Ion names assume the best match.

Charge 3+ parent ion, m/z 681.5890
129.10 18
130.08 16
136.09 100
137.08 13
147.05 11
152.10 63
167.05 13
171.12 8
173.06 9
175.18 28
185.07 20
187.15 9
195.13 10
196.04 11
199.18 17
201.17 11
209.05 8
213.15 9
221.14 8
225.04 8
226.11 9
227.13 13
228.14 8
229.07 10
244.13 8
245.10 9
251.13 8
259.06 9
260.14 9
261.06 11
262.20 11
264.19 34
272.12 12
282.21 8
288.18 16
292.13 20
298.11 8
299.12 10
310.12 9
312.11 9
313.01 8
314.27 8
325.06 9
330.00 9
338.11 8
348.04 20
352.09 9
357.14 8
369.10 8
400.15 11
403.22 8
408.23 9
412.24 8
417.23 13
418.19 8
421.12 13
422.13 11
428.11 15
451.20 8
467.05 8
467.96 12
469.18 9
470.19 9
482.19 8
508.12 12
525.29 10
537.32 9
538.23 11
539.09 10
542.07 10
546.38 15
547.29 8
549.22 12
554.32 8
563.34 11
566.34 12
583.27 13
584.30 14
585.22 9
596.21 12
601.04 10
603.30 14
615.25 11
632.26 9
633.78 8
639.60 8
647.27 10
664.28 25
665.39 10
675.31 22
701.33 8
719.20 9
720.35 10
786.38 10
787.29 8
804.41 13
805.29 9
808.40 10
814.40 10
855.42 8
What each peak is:
ion	m/z
imm. Y	136.09
y1	175.18
y2	288.18
b4-H2O	299.12
b5-H2O or y3-NH3	400.15
y3	417.23
b5	418.19
y4	546.38
y5	675.31
y6-H2O	786.38
y6	804.41
Proposed peptide: GSGDTS[Phospho]NFDDYEEEEIR
Estimated probability: 50%
Also possible: GS[Phospho]GDTSNFDDYEEEEIR, probability 35%; GSGDT[Phospho]SNFDDYEEEEIR, probability 10%
The peaks do not settle the modification site.

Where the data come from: The sample derives from Mus musculus. The mass spectrometer used for acquisition was Orbitrap Fusion Lumos. Fragment m/z values are accurate only to about 0.5.